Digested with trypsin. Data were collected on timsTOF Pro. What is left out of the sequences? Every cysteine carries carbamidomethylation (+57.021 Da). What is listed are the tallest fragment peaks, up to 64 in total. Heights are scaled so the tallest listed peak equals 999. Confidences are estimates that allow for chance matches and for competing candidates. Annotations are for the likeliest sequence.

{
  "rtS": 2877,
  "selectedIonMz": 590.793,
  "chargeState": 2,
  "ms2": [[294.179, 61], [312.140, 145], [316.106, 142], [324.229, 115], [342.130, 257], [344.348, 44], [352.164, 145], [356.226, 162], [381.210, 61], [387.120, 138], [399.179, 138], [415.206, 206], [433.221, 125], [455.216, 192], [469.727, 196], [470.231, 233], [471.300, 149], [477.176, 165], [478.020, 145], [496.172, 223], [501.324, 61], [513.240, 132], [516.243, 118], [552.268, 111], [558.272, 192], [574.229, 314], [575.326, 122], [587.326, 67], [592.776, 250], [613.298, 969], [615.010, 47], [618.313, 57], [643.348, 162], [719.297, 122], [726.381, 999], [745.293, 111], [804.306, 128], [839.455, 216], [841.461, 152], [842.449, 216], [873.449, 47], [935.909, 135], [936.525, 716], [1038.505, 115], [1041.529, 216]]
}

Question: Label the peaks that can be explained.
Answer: 294.179 = y2 +FK | 613.298 = y5 +FGD | 726.381 = y6 +I | 839.455 = y7 +L | 936.525 = y8 +P | 342.130 = b3 +DEP | 455.216 = b4 +L | 324.229 = int(PLI) | 471.300 = int(PLIF) | 643.348 = int(PLIFGD)

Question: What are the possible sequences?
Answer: DEPLIFGDFK
Probability: 0.99

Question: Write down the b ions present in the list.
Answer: b3 and b4.

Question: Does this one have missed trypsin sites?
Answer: No missed cleavages.